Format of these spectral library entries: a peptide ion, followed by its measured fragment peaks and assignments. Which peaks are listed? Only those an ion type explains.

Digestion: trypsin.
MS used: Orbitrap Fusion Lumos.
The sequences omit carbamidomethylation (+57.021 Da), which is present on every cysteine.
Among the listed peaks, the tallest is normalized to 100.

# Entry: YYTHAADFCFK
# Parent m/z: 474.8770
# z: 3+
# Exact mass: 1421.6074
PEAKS
[129.10, 23] [y1-18]
[133.04, 9] [imm C(cam)]
[136.08, 100] [imm Y]
[147.11, 26] [y1]
[209.10, 6] [internal HA]
[239.11, 14] [internal TH]
[294.18, 15] [y2]
[299.14, 12] [a2]
[310.15, 4] [internal THA]
[334.14, 4] [internal ADF]
[384.17, 6] [internal YTH-18]
[395.17, 5] [internal HAAD]
[402.18, 6] [internal YTH]
[423.13, 6] [internal DFC]
[454.21, 12] [y3]
[494.17, 4] [internal ADFC]
[601.28, 20] [y4]
[716.31, 12] [y5]
[787.34, 25] [y6]
[858.38, 55] [y7]
[995.44, 53] [y8]
[1096.49, 11] [y9]
Probability correct: 99%